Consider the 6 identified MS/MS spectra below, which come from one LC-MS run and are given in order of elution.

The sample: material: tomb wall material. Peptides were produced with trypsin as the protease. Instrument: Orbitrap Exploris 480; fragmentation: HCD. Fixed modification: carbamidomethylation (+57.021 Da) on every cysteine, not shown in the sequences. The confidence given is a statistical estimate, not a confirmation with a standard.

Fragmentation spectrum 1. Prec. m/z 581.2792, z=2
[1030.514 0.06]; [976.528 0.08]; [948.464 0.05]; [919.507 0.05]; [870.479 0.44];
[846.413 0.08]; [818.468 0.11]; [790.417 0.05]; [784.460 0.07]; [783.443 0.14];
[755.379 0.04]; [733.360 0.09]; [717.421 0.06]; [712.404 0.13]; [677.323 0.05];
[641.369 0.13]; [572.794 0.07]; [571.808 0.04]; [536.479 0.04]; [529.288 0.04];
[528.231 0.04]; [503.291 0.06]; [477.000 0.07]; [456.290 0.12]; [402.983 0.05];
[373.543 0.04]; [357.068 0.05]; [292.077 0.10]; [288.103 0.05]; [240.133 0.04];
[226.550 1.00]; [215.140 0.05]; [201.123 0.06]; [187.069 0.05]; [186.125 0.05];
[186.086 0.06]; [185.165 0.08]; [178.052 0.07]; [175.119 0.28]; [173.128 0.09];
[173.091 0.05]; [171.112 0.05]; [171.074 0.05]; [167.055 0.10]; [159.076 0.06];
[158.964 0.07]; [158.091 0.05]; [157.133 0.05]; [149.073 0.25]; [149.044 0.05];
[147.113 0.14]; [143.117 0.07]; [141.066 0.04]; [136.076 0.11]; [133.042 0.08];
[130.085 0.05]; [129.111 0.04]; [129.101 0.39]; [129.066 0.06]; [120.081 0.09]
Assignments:
* 129.11 = Imm-R
* 133.04 = Imm-C(cam)
* 158.09 = y1-NH3
* 175.12 = y1
* 292.08 = b2
* 456.29 = y4
* 641.37 = y6
* 712.40 = y7
* 783.44 = y8
* 870.48 = y9
* 1030.51 = y10
Proposed peptides:
1. MCSAANAPLAR | confident, 99%
Bond coverage: 7 of 10
Order taken from the database: N6-A7, P8-A10

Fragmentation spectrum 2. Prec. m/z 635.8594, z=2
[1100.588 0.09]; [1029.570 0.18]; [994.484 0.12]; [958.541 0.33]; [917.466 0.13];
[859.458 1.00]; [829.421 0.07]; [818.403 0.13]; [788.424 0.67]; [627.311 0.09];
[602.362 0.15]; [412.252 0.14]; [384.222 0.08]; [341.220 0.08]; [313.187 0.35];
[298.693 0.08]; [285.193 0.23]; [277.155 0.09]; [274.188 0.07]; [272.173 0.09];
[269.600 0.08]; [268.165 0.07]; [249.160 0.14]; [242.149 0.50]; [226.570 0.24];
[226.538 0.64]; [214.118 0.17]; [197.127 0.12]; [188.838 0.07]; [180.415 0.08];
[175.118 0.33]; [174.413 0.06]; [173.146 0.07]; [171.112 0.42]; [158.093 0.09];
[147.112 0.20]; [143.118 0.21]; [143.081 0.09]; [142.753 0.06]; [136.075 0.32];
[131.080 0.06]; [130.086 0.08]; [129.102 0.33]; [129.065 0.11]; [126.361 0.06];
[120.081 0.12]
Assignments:
* 129.07 = internal AG
* 143.08 = internal AA
* 143.12 = a2
* 158.09 = y1-NH3
* 171.11 = b2
* 175.12 = y1
* 214.12 = internal AAA
* 242.15 = b3
* 274.19 = y2
* 285.19 = a4
* 313.19 = b4
* 412.25 = b5
* 602.36 = y6
* 788.42 = y8
* 859.46 = y9
* 958.54 = y10
* 1029.57 = y11
* 1100.59 = y12
Proposed peptides:
1. VAAAVAGEGTAVVR | confident, 99%
Bond coverage: 8 of 13
Order taken from the database: V1-A2, G7-E8, G9-V12

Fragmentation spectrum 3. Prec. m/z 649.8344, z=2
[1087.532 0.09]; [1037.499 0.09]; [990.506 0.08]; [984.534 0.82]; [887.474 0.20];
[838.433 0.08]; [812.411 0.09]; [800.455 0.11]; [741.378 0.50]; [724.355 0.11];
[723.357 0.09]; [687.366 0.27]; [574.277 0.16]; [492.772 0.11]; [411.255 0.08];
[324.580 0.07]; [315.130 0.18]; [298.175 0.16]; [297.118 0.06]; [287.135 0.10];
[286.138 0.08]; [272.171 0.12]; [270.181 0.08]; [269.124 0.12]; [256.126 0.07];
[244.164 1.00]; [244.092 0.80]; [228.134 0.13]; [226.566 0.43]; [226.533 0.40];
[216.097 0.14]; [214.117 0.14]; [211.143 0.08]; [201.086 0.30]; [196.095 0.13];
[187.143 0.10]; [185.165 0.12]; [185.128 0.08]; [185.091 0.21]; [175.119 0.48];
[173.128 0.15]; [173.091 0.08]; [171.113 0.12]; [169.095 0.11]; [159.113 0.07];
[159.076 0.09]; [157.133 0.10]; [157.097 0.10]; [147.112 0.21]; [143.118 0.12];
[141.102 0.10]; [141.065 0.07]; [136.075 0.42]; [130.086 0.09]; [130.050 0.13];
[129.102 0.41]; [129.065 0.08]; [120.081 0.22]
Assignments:
* 129.10 = y1-H2O
* 130.09 = y1-NH3
* 147.11 = y1
* 216.10 = a3
* 244.09 = b3
* 244.16 = y2
* 256.13 = internal APS
* 287.14 = a4
* 297.12 = b4-H2O
* 298.18 = internal PSI
* 315.13 = b4
* 492.77 = y9^2+
* 574.28 = y5
* 687.37 = y6
* 800.46 = y7
* 887.47 = y8
* 984.53 = y9
* 1037.50 = b11-H2O
Proposed peptides:
1. GGEAPSILNTDPK | confident, 99%
Bond coverage: 8 of 12
Order taken from the database: G1-E3, N9-D11

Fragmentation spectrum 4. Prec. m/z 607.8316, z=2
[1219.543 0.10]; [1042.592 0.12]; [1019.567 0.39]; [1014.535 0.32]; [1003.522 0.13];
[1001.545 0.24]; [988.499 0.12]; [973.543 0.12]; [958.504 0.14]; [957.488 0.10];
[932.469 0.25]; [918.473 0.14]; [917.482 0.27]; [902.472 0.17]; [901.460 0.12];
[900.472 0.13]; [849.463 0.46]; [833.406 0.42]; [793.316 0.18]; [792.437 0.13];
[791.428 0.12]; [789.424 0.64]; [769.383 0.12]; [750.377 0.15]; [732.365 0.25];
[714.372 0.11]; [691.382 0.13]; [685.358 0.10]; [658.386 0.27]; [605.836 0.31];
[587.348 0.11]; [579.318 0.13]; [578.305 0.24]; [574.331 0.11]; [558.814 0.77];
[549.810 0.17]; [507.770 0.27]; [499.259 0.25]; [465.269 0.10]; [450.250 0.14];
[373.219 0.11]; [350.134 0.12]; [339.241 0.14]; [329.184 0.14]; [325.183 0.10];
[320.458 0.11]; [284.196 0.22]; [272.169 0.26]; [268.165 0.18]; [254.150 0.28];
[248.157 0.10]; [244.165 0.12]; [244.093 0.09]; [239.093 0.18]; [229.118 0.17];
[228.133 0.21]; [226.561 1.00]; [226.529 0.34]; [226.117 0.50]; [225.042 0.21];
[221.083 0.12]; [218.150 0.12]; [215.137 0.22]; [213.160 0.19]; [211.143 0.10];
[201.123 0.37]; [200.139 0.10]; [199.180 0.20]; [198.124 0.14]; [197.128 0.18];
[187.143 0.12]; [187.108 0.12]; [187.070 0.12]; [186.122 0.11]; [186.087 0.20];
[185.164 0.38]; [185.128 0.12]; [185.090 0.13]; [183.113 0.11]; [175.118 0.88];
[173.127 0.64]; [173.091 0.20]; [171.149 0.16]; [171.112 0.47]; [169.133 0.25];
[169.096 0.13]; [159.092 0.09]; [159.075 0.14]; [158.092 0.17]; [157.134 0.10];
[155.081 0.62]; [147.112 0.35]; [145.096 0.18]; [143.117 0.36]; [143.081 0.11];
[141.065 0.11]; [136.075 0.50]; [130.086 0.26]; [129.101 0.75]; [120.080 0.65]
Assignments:
* 158.09 = y1-NH3
* 173.13 = a2
* 175.12 = y1
* 183.11 = b2-H2O
* 201.12 = b2
* 272.17 = y2
* 325.18 = internal VPQ
* 373.22 = y3
* 499.26 = y9-NH3^2+
* 507.77 = y9^2+
* 587.35 = y5
* 658.39 = y6
* 789.42 = y7
* 917.48 = y8
* 1014.54 = y9
Proposed peptides:
1. TVPQMATITPR | confident, 99%
Bond coverage: 8 of 10
Order taken from the database: T1-V2, T7-I8
Probably co-isolated: VPGLGTIGATTTK (2+, m/z 608.35): y1 147.11, b2 197.13, b3 254.15, y4 450.25, y8 792.44, y9 849.46, y11 1019.57

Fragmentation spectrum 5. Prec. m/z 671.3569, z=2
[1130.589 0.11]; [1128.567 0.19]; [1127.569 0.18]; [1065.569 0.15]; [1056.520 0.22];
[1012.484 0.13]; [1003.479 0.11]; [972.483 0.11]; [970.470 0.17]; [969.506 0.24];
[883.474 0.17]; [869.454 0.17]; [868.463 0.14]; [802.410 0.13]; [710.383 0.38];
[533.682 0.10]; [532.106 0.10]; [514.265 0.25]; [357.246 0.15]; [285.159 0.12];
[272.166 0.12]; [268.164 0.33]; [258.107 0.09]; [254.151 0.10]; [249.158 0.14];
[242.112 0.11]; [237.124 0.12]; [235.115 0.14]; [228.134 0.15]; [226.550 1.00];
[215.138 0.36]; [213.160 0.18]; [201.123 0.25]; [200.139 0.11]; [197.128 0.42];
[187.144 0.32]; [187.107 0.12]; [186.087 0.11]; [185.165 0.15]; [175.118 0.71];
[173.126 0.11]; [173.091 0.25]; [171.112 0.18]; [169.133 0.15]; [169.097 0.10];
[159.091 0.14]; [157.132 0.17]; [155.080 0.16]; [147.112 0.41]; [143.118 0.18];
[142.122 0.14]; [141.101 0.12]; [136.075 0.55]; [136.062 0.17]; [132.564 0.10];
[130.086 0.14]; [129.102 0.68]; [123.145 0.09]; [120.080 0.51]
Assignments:
* 120.08 = Imm-F
* 129.10 = y1-H2O
* 130.09 = y1-NH3
* 136.08 = Imm-Y
* 147.11 = y1
* 187.14 = a2
* 197.13 = b2-H2O
* 215.14 = b2
* 268.16 = b3-H2O
* 514.27 = y4
* 710.38 = y6
* 868.46 = y8
* 969.51 = y9
* 1056.52 = y10
* 1127.57 = y11
* 1128.57 = y11 isotope
Proposed peptides:
1. LTASTGTPVYGFK | confident, 99%
Bond coverage: 7 of 12
Order taken from the database: L1-T2, G6-T7, P8-V9, Y10-F12

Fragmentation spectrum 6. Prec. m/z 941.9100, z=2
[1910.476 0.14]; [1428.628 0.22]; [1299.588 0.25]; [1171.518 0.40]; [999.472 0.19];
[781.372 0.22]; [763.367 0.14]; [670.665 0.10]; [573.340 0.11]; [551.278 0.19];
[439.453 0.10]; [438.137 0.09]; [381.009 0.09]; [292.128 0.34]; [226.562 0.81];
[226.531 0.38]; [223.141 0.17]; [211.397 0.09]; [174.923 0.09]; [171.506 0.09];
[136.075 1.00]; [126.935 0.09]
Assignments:
* 136.08 = Imm-Y
* 292.13 = b3
* 551.28 = y5
* 763.37 = y7-H2O
* 781.37 = y7
* 999.47 = y9
* 1171.52 = y11
* 1299.59 = y12
* 1428.63 = y13
Proposed peptides:
1. AGYYEQGDFATEYGSPK | fairly confident, 90%
Bond coverage: 7 of 16
Order taken from the database: A1-Y3, G7-D8, F9-A10, T11-E12, Y13-K17